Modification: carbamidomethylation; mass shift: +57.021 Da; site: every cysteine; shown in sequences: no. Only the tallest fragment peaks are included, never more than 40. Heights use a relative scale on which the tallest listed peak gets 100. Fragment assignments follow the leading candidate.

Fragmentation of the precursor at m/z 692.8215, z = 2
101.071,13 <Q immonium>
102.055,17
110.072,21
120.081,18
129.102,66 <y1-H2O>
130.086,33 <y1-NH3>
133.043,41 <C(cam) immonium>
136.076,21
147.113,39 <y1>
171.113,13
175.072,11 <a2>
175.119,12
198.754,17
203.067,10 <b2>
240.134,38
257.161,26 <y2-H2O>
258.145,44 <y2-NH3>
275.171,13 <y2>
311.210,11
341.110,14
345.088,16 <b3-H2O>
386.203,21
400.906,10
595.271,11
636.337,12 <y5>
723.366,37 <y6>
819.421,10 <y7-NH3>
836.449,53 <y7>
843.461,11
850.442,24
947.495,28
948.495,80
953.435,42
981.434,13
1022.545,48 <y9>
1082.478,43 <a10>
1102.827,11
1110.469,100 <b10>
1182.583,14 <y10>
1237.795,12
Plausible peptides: {"DSCSVLSPLEQK with a sodium ion in place of a proton (+21.982 Da) (unlocalised)": "90%"}
Measured neutral mass: 1383.628 Da

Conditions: Organism: Schistosoma mansoni. Conditions of this sample: material: esophageal fragment; time: adult, 45 days after mouse infection. For digestion, trypsin was used.